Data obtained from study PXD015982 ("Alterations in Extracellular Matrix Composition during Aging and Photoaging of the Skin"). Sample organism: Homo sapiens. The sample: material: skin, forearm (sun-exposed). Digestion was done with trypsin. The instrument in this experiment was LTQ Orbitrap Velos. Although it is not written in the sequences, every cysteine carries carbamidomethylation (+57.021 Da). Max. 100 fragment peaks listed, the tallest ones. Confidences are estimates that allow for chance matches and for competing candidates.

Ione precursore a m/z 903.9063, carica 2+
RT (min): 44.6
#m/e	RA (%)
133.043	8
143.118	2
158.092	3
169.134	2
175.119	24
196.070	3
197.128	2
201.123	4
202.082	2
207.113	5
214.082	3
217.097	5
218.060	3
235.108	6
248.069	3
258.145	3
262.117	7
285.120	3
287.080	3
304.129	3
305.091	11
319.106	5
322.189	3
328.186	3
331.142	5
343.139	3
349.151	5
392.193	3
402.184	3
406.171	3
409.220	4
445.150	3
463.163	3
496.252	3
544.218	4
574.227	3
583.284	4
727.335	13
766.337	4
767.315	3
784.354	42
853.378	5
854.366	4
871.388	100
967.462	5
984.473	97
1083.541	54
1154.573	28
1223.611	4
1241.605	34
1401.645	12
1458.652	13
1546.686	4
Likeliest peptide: GGFSGCSAVLSGGSSSSFR (0.99)
Calculated mass: 1805.8003 Da
Matched intensity: 92%
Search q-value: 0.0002
Species: Homo sapiens
Fragment assignments: 133.043 immonium C(cam) | 158.092 y1-NH3 | 175.119 y1 | 201.123 int LS | 202.082 int SGG | 207.113 int FS-CO | 217.097 int FS-H2O | 218.060 int GC | 235.108 int FS | 248.069 int CS | 258.145 int SAV | 262.117 b3 | 287.080 int SGC-H2O | 305.091 int SGC | 319.106 int CSA | 322.189 y2 | 331.142 b4-H2O | 349.151 b4 | 392.193 y3-NH3 | 406.171 b5 | 409.220 y3 | 496.252 y4 | 583.284 y5 | 727.335 y7 | 766.337 y8-H2O | 784.354 y8 | 853.378 y9-H2O | 854.366 y9-NH3 | 871.388 y9 | 967.462 y10-NH3 | 984.473 y10 | 1083.541 y11 | 1154.573 y12 | 1223.611 y13-H2O | 1241.605 y13 | 1401.645 y14 | 1458.652 y15